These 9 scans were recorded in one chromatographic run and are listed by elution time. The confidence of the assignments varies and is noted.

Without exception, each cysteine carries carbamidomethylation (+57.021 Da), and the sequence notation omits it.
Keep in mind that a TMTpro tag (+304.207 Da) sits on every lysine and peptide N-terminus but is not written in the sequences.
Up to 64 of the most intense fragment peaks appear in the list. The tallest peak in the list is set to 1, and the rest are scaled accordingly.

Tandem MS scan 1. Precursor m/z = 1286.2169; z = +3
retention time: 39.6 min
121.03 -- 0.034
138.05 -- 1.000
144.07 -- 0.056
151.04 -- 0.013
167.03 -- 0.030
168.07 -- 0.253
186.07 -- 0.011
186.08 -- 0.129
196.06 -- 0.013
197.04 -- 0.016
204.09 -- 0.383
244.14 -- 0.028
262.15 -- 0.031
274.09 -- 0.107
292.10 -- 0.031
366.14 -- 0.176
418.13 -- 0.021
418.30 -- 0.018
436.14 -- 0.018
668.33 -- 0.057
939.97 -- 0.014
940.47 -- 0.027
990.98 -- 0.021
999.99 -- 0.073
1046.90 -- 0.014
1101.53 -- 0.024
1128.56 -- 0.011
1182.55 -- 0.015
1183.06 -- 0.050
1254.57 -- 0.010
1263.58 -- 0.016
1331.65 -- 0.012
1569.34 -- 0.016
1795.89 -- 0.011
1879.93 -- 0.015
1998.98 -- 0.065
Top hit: FENQTGFPPPDSR carrying about 2061 Da of N-glycan of unsettled composition - fairly high, 90%
Ion assignments:
| m/z | ion |
|---|---|
| 262.15 | y2+ |
| 668.33 | y6+ |
| 1101.53 | y10+ |
| 1128.56 | b7+ |
| 244.14 | y2-H2O+ |
| 138.05 | HexNAc fragment oxonium |
| 144.07 | HexNAc fragment oxonium |
| 168.07 | HexNAc-2H2O oxonium |
| 186.08 | HexNAc-H2O oxonium |
| 204.09 | HexNAc oxonium |
| 366.14 | HexHexNAc oxonium |
| 999.99 | Y1++ |
| 1182.55 | Y3++ |
| 1263.58 | Y4++ |
| 1795.89 | Y0+ |
| 1998.98 | Y1+ |

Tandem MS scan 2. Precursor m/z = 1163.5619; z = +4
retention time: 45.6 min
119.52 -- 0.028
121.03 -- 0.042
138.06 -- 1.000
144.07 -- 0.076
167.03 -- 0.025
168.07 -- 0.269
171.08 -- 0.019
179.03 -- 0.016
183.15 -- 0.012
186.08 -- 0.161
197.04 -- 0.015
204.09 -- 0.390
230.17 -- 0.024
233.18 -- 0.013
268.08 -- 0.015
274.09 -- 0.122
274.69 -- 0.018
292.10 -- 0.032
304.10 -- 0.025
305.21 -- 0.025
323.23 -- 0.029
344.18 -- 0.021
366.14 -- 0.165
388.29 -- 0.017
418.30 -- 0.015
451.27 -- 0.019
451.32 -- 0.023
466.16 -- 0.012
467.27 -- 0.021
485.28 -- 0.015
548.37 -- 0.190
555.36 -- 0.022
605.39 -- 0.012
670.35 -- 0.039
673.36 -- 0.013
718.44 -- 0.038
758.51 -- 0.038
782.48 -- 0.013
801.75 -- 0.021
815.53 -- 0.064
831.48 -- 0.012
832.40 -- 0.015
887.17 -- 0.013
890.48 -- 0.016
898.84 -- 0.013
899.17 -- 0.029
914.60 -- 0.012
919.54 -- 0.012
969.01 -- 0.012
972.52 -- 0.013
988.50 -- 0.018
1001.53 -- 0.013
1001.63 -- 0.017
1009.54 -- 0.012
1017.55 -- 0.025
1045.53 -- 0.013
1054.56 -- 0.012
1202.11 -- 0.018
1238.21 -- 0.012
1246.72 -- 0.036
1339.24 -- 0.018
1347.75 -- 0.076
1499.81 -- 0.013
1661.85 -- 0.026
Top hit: no reliable match

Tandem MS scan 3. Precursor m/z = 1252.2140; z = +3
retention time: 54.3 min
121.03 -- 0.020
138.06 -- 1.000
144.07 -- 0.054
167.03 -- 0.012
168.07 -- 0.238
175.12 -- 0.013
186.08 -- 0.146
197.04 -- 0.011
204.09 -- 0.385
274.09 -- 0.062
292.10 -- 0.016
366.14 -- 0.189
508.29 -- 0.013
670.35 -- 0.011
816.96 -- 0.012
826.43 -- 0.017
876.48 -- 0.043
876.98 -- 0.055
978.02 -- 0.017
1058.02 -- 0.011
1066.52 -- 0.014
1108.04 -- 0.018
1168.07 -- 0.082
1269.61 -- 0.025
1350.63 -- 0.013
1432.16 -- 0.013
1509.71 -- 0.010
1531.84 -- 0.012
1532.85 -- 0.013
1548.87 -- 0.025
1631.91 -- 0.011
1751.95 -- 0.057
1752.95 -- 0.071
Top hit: no reliable match

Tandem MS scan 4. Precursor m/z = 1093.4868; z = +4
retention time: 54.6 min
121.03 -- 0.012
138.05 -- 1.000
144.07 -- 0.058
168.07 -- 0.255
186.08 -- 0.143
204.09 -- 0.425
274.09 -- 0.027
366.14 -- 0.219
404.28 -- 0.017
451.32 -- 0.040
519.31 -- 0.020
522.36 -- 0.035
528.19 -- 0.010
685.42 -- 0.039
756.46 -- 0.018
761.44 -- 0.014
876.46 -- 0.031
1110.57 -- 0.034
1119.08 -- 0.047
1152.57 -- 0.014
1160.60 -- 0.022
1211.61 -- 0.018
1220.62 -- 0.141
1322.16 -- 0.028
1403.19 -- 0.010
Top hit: VDLEDFENNTAYAK, glycosylated (about 2134 Da of glycan, composition uncertain) - fairly high, 90%
Ion assignments:
| m/z | ion |
|---|---|
| 451.32 | y1+ |
| 522.36 | y2+ |
| 685.42 | y3+ |
| 756.46 | y4+ |
| 404.28 | b1+ |
| 519.31 | b2+ |
| 761.44 | b4+ |
| 876.46 | b5+ |
| 1152.57 | b7+ |
| 138.05 | HexNAc fragment oxonium |
| 144.07 | HexNAc fragment oxonium |
| 168.07 | HexNAc-2H2O oxonium |
| 186.08 | HexNAc-H2O oxonium |
| 204.09 | HexNAc oxonium |
| 366.14 | HexHexNAc oxonium |
| 528.19 | Hex2HexNAc oxonium |
| 1119.08 | Y0++ |
| 1220.62 | Y1++ |
| 1322.16 | Y2++ |
| 1403.19 | Y3++ |

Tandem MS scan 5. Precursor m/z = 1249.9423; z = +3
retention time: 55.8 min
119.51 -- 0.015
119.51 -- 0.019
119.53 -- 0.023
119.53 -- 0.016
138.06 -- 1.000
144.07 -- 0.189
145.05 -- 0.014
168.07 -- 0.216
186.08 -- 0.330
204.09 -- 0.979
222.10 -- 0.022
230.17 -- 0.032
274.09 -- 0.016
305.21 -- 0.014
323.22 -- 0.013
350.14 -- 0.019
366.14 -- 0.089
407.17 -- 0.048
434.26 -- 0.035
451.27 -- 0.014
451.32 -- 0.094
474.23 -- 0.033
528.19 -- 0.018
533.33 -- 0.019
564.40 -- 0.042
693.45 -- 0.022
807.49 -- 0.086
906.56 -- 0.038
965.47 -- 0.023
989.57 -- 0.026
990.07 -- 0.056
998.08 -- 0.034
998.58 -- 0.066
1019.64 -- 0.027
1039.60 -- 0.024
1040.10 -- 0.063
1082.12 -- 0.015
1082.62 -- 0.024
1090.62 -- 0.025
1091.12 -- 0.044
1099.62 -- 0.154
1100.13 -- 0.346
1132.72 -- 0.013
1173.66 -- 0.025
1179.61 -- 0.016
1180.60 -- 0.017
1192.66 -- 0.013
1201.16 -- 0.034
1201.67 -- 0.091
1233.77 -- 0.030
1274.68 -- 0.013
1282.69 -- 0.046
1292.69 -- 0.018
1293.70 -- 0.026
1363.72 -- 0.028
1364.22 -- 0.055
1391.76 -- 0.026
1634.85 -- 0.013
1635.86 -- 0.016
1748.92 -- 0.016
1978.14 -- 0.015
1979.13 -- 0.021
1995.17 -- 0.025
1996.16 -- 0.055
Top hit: EVNDTLLVNELK plus an N-glycan near 1753 Da; its composition is open - fairly high, 90%
Ion assignments:
| m/z | ion |
|---|---|
| 451.32 | y1+ |
| 564.40 | y2+ |
| 693.45 | y3+ |
| 807.49 | y4+ |
| 906.56 | y5+ |
| 1019.64 | y6+ |
| 1132.72 | y7+ |
| 1233.77 | y8+ |
| 434.26 | b1+ |
| 533.33 | b2+ |
| 138.06 | HexNAc fragment oxonium |
| 144.07 | HexNAc fragment oxonium |
| 168.07 | HexNAc-2H2O oxonium |
| 186.08 | HexNAc-H2O oxonium |
| 204.09 | HexNAc oxonium |
| 366.14 | HexHexNAc oxonium |
| 528.19 | Hex2HexNAc oxonium |
| 998.08 | Y0++ |
| 1099.62 | Y1++ |
| 1201.16 | Y2++ |
| 1995.17 | Y0+ |
| 305.21 | intact tag |
| 998.58 | Y0++ isotope |
| 1100.13 | Y1++ isotope |
| 1201.67 | Y2++ isotope |
| 1996.16 | Y0+ isotope |

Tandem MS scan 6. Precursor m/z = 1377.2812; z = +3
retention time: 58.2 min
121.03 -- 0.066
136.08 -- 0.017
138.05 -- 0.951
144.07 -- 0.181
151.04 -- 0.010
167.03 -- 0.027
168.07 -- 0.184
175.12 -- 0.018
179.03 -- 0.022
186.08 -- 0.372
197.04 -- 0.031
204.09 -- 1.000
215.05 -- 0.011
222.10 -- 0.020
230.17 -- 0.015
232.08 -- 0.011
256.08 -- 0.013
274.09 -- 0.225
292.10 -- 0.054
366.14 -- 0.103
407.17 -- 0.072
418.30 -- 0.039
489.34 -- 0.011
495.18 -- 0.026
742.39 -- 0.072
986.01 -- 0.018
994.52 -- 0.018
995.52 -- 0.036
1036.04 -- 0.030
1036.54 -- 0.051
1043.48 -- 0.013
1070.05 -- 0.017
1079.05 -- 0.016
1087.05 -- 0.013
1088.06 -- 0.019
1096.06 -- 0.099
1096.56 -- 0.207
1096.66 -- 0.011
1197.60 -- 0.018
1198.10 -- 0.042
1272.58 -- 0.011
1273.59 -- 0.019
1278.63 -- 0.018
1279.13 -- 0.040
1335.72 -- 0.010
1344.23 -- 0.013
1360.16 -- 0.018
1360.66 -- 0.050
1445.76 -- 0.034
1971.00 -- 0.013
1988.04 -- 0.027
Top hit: LANLTQGEDQYYLR plus an N-glycan near 2142 Da; its composition is open - fairly high, 90%
Ion assignments:
| m/z | ion |
|---|---|
| 175.12 | y1+ |
| 742.39 | y5+ |
| 1043.48 | y8+ |
| 1272.58 | y10+ |
| 418.30 | b1+ |
| 489.34 | b2+ |
| 138.05 | HexNAc fragment oxonium |
| 144.07 | HexNAc fragment oxonium |
| 168.07 | HexNAc-2H2O oxonium |
| 186.08 | HexNAc-H2O oxonium |
| 204.09 | HexNAc oxonium |
| 274.09 | NeuAc-H2O oxonium |
| 292.10 | NeuAc oxonium |
| 366.14 | HexHexNAc oxonium |
| 994.52 | Y0++ |
| 1096.06 | Y1++ |
| 1197.60 | Y2++ |
| 1278.63 | Y3++ |
| 1988.04 | Y0+ |
| 136.08 | immonium Y |
| 1096.56 | Y1++ isotope |
| 1198.10 | Y2++ isotope |
| 1279.13 | Y3++ isotope |

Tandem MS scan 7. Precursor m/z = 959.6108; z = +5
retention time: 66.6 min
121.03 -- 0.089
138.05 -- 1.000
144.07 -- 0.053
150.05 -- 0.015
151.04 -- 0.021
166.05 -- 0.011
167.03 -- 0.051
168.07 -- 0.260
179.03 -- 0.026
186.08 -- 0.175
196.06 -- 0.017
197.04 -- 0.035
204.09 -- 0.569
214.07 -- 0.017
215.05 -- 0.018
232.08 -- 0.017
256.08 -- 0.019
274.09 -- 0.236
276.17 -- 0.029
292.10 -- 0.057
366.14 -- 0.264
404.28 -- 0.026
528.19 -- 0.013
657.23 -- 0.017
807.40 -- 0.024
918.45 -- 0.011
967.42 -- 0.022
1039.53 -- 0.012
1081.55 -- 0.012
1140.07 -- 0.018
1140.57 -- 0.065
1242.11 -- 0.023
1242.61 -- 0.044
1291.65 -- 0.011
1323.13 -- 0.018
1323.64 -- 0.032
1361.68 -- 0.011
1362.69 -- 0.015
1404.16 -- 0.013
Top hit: no confident match

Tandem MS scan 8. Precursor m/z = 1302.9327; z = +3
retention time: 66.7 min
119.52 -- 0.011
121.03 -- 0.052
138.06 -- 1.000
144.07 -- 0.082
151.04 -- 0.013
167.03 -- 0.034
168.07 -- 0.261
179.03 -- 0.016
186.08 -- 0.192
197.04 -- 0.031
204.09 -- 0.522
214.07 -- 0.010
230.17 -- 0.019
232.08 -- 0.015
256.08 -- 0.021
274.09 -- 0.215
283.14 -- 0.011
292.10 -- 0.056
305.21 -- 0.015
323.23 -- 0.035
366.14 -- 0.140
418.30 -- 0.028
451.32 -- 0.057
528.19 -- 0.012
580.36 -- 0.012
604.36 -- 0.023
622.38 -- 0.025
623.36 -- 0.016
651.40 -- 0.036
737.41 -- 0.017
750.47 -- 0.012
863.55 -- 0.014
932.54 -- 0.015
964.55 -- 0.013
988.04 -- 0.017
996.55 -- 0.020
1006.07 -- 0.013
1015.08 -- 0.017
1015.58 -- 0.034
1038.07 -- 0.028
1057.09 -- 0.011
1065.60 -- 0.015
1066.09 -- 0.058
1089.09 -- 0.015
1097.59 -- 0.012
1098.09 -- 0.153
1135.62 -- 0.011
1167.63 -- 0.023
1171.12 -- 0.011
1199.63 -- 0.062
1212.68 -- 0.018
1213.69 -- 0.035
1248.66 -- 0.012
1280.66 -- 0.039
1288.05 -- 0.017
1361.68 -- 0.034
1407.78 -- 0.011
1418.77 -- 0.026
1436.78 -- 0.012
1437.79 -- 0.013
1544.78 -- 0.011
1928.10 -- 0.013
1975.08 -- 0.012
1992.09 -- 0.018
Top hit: NM[Oxidation]TLFSDLVAEK plus an N-glycan near 1915 Da; its composition is open - fairly high, 90%
Ion assignments:
| m/z | ion |
|---|---|
| 451.32 | y1+ |
| 580.36 | y2+ |
| 651.40 | y3+ |
| 750.47 | y4+ |
| 863.55 | y5+ |
| 1065.60 | y7+ |
| 1212.68 | y8+ |
| 138.06 | HexNAc fragment oxonium |
| 144.07 | HexNAc fragment oxonium |
| 168.07 | HexNAc-2H2O oxonium |
| 186.08 | HexNAc-H2O oxonium |
| 204.09 | HexNAc oxonium |
| 366.14 | HexHexNAc oxonium |
| 528.19 | Hex2HexNAc oxonium |
| 996.55 | Y0++ |
| 1098.09 | Y1++ |
| 1171.12 | Y1+Fuc++ |
| 1199.63 | Y2++ |
| 1280.66 | Y3++ |
| 1361.68 | Y4++ |
| 1992.09 | Y0+ |
| 305.21 | intact tag |

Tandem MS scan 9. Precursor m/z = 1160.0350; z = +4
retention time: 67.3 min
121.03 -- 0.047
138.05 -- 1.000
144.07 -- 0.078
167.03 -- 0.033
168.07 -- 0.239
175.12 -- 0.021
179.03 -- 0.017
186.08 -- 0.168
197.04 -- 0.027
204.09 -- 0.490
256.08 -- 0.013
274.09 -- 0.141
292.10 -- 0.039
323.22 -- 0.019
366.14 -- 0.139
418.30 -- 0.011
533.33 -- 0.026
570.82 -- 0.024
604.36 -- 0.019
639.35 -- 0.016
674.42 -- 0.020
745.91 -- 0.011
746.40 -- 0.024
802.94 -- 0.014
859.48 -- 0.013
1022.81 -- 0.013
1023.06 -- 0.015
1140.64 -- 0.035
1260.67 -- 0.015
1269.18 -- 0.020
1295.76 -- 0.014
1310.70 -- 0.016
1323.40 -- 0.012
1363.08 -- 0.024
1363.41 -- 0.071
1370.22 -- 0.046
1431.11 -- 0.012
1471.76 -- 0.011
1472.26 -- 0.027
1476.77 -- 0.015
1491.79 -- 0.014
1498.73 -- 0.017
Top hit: LDAPTNLQFVNETDSTVLVR carrying about 2101 Da of N-glycan of unsettled composition - fairly high, 90%
Ion assignments:
| m/z | ion |
|---|---|
| 175.12 | y1+ |
| 674.42 | y6+ |
| 418.30 | b1+ |
| 533.33 | b2+ |
| 604.36 | b3+ |
| 138.05 | HexNAc fragment oxonium |
| 144.07 | HexNAc fragment oxonium |
| 168.07 | HexNAc-2H2O oxonium |
| 186.08 | HexNAc-H2O oxonium |
| 204.09 | HexNAc oxonium |
| 274.09 | NeuAc-H2O oxonium |
| 292.10 | NeuAc oxonium |
| 366.14 | HexHexNAc oxonium |
| 1370.22 | Y1++ |
| 1471.76 | Y2++ |
| 1472.26 | Y2++ isotope |

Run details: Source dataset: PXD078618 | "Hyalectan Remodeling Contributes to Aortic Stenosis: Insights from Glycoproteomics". Sample origin: Homo sapiens. Sample conditions: material: aortic valve leaflet; extract: guanidine HCl extract, glycopeptide enriched (HILIC-Z); multiplexed groups: control valve, noncalcified and calcified regions of diseased valve, pooled reference. Cleaved with trypsin. Acquisition details: instrument Orbitrap Ascend, fragmentation HCD.